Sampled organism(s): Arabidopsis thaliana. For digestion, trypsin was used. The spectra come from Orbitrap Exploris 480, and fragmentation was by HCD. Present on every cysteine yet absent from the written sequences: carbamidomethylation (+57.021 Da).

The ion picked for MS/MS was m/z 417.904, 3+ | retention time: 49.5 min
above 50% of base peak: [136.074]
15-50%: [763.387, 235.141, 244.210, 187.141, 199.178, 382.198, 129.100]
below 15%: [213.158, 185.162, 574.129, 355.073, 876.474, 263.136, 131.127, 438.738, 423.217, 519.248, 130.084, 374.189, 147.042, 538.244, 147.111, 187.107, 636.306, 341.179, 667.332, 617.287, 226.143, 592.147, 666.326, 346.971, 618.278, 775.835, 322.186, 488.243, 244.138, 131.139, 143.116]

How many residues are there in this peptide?
Residue count: 10.

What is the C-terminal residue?
Residue: lysine (K).

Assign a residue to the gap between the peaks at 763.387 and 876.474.
Spacing 113.087 -> leucine or isoleucine (L/I), residue mass 113.084.

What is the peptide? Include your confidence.
YVILPKDFEK 0.99

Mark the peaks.
147.111 y1
423.217 y3
538.244 y4
763.387 y6
382.198 y6^2
876.474 y7
438.738 y7^2
263.136 b2
129.100 y1-H2O
130.084 y1-NH3
235.141 a2
185.162 internal VI-CO
213.158 internal VI
341.179 internal PKD
488.243 internal PKDF
617.287 internal PKDFE
136.074 imm Y

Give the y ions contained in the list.
y1, y3, y4, y6 and y7.

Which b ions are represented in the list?
b2.

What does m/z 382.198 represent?
Peak at m/z 382.198, assigned y6^2: the last 6 residues (PKDFEK), charge 2+.

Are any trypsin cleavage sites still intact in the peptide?
1 (after K6).